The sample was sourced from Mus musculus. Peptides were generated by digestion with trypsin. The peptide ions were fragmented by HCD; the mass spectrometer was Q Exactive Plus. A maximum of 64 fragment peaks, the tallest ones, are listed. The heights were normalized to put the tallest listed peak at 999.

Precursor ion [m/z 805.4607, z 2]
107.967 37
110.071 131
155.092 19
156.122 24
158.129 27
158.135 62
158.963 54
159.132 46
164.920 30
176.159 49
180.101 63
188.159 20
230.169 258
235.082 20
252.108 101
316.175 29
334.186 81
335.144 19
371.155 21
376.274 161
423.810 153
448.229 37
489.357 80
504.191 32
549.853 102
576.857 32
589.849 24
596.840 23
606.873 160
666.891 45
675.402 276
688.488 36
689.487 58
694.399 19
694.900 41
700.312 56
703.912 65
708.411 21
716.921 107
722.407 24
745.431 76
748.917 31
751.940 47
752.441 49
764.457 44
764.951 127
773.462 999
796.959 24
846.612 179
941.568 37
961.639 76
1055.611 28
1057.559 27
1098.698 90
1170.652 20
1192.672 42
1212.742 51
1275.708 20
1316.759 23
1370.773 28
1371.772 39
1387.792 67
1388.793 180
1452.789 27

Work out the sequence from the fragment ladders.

The precursor ion (m/z 805.4607, charge 2+) has a neutral mass of 1608.907 Da.

y ladder, read from the C-terminal end, beginning with water plus a proton (19.018):
y1 376.274: +357.256 = K(+229.16)
y2 489.357: +113.083 = L/I
y3 846.612: +357.255 = K(+229.16)
y4 961.639: +115.027 = D
y5 1098.698: +137.059 = H
y6 1212.742: +114.044 = N
From the final y ion to the full peptide (MH+): 397.17 = an open gap

Putting the steps together: <397.17>NHDK[TMT6plex]LK[TMT6plex]. This is not a full sequence. Leu and Ile weigh the same, so both are written L.

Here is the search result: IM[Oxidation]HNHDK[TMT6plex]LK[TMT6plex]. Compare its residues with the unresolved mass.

397.17 Da is IM[Oxidation]H, whose residues add up to 397.178.
Calculated mass 1608.918 Da; observed 1608.907 Da.

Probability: 99%
Identified fragments:
- 110.071: H immonium
- 230.169: intact tag
- 334.186: b3-CH4SO
- 376.274: y1
- 448.229: b4-CH4SO
- 489.357: y2
- 504.191: int HNHD
- 549.853: y5++
- 606.873: y6++
- 666.891: y7-NH3++
- 675.402: y7++
- 700.312: b6-CH4SO
- 716.921: y8-CH4SO++
- 748.917: y8++
- 773.462: parent-CH4SO++
- 846.612: y3
- 961.639: y4
- 1098.698: y5
- 1170.652: b8-CH4SO
- 1212.742: y6